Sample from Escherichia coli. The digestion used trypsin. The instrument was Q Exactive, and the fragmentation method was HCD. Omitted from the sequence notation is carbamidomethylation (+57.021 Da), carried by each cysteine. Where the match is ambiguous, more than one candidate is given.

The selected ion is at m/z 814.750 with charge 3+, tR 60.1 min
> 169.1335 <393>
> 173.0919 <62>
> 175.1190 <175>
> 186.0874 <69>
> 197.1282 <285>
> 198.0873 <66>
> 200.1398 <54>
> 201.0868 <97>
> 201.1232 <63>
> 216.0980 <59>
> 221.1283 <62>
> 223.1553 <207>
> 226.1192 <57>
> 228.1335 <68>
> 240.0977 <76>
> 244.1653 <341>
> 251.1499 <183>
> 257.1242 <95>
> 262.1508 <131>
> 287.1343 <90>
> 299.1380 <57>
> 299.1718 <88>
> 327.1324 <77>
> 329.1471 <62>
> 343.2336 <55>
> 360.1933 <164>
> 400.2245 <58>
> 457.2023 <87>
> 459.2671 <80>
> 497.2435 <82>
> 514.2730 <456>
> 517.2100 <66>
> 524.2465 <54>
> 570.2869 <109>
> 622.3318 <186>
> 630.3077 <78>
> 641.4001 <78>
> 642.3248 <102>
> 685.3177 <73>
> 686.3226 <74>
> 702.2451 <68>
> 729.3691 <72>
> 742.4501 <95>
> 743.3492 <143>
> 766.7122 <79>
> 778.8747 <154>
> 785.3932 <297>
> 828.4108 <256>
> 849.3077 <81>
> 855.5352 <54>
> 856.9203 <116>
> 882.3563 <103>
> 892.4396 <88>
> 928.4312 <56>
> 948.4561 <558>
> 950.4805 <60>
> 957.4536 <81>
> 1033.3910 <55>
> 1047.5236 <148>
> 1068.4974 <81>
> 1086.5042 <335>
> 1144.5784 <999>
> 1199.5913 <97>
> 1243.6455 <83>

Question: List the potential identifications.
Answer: AEQQLDKDSAIVPVYYYVNAR
Confidence: confident

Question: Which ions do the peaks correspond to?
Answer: 169.1335 [internal VP-CO] | 173.0919 [a2] | 175.1190 [y1] | 186.0874 [internal NA] | 197.1282 [internal VP] | 201.0868 [b2] | 257.1242 [internal QQ] | 299.1380 [internal YY-CO] | 327.1324 [internal YY] | 329.1471 [b3] | 360.1933 [internal PVY] | 457.2023 [b4] | 459.2671 [y4] | 570.2869 [b5] | 622.3318 [y5] | 685.3177 [b6] | 686.3226 [internal PVYYY] | 785.3932 [y6] | 928.4312 [b8] | 948.4561 [y7] | 1047.5236 [y8] | 1068.4974 [b10-H2O] | 1086.5042 [b10] | 1144.5784 [y9] | 1199.5913 [b11] | 1243.6455 [y10]